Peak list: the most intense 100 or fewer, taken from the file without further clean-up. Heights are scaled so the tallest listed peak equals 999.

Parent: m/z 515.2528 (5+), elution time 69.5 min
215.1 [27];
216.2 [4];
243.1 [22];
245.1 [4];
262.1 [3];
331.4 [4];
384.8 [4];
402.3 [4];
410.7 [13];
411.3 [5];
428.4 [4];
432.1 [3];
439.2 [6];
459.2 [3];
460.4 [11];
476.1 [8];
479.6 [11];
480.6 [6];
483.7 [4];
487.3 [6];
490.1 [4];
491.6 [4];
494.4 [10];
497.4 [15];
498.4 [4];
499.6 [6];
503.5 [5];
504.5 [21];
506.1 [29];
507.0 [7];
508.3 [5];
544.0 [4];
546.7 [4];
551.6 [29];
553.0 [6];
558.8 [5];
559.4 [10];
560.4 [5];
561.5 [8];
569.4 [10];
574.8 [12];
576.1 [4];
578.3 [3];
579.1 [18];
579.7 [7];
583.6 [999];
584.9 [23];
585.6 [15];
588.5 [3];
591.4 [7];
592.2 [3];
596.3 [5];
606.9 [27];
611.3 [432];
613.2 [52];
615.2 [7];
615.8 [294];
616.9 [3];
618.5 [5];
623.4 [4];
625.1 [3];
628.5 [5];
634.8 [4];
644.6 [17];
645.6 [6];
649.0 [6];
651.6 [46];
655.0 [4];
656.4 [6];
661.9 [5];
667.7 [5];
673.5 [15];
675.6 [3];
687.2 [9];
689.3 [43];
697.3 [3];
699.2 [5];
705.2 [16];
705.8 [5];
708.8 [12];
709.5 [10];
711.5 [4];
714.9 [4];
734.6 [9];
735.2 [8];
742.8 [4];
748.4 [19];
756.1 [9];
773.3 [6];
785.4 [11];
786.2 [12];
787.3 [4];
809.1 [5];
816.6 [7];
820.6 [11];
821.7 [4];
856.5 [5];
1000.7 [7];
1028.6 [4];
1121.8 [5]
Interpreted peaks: 613.2 (y(15)(3+)) | 651.6 (y(16)(3+) +D) | 689.3 (y(17)(3+) +L) | 243.1 (b(2) +LE) | 215.1 (a(2))
Rank 1: LEGAHLDYEKENSEHFNVEIAK
Chance of being right: 0.90
Chemical formula: C113H170N30O39; Monoisotopic mass: 2571.2241 Da; Mass error: +1.3 ppm; Matched intensity: 7%; Precursor neutral mass: 2571.228 Da

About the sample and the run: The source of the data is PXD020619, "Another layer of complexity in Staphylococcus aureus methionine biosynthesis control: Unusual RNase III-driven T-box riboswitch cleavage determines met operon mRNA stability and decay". The sample under study is from Staphylococcus aureus subsp. aureus str. Newman. Digestion was done with trypsin. Fragment ions were generated by CID. MS2 resolution: low (0.5 m/z tolerance).